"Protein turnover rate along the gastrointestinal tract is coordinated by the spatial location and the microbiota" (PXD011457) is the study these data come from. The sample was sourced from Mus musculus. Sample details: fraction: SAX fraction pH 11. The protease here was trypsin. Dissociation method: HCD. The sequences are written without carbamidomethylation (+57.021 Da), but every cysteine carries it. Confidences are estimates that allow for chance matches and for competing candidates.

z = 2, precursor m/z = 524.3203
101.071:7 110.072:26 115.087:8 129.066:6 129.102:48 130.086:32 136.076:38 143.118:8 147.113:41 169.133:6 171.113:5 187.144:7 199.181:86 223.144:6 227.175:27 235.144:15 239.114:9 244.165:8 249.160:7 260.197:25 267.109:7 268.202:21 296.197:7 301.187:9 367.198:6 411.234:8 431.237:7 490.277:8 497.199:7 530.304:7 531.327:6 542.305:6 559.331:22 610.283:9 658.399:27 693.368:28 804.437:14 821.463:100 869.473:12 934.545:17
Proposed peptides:
* IIYVARNAK (secure)
Molecular formula: C48H82N14O12
Monoisotopic mass: 1046.6237 Da
Matched intensity: 66%
Bond coverage: 5 of 8
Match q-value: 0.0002
Neutral mass: 1046.626 Da
Order not shown by the fragments: A5-A8
Identified fragments:
101.071 7 ?
110.072 26 ?
115.087 8 ?
129.066 6 ?
129.102 48 y1-H2O
130.086 32 y1-NH3
136.076 38 imm(Y)
143.118 8 internal VA-CO
147.113 41 y1
169.133 6 ?
171.113 5 internal VA
187.144 7 ?
199.181 86 a2
223.144 6 ?
227.175 27 b2
235.144 15 ?
239.114 9 ?
244.165 8 ?
249.160 7 ?
260.197 25 ?
267.109 7 ?
268.202 21 ?
296.197 7 ?
301.187 9 ?
367.198 6 ?
411.234 8 y7++
431.237 7 ?
490.277 8 internal YVAR
497.199 7 ?
530.304 7 ?
531.327 6 ?
542.305 6 y5-NH3
559.331 22 y5
610.283 9 ?
658.399 27 y6
693.368 28 ?
804.437 14 y7-NH3
821.463 100 y7
869.473 12 ?
934.545 17 y8